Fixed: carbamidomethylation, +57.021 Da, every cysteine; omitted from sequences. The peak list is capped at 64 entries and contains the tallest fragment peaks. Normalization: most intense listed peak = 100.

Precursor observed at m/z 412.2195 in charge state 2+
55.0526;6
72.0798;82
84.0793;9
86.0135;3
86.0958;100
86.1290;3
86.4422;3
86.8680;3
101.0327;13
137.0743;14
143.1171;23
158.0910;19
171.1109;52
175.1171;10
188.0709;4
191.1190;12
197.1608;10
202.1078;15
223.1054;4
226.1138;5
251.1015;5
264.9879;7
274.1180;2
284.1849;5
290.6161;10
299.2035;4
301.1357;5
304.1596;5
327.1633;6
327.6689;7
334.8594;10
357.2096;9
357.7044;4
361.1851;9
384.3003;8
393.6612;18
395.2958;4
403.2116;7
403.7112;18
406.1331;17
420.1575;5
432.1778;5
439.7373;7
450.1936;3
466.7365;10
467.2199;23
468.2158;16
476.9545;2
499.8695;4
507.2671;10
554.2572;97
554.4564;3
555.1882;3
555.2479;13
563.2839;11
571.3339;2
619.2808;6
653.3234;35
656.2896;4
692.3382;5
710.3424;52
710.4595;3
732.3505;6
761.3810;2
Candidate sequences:
  LGVSYER (0.99)
PTMs: none | Mass error: +1.1 ppm | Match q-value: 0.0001 | Organism: Haloferax mediterranei | Precursor neutral mass: 822.424 Da | Stretches of unproven order: none
Peak labels:
55.0526;6 ?
72.0798;82 V immonium
84.0793;9 ?
86.0135;3 ?
86.0958;100 L/I immonium
86.1290;3 ?
86.4422;3 ?
86.8680;3 ?
101.0327;13 ?
137.0743;14 ?
143.1171;23 a2
158.0910;19 y1-17
171.1109;52 b2
175.1171;10 y1
188.0709;4 ?
191.1190;12 ?
197.1608;10 ?
202.1078;15 ?
223.1054;4 SY-28 internal
226.1138;5 ?
251.1015;5 SY internal
264.9879;7 ?
274.1180;2 ?
284.1849;5 ?
290.6161;10 ?
299.2035;4 ?
301.1357;5 ?
304.1596;5 y2
327.1633;6 y5^2
327.6689;7 ?
334.8594;10 ?
357.2096;9 b4
357.7044;4 ?
361.1851;9 ?
384.3003;8 ?
393.6612;18 ?
395.2958;4 ?
403.2116;7 p-18^2
403.7112;18 ?
406.1331;17 ?
420.1575;5 ?
432.1778;5 ?
439.7373;7 ?
450.1936;3 y3-17
466.7365;10 ?
467.2199;23 y3
468.2158;16 ?
476.9545;2 ?
499.8695;4 ?
507.2671;10 ?
554.2572;97 y4
554.4564;3 ?
555.1882;3 ?
555.2479;13 ?
563.2839;11 ?
571.3339;2 ?
619.2808;6 ?
653.3234;35 y5
656.2896;4 ?
692.3382;5 y6-18
710.3424;52 y6
710.4595;3 ?
732.3505;6 ?
761.3810;2 ?

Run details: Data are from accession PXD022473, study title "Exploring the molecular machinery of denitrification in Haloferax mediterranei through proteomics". Taxon: Haloferax mediterranei ATCC 33500. Cleaved with trypsin. Dissociation method: CID.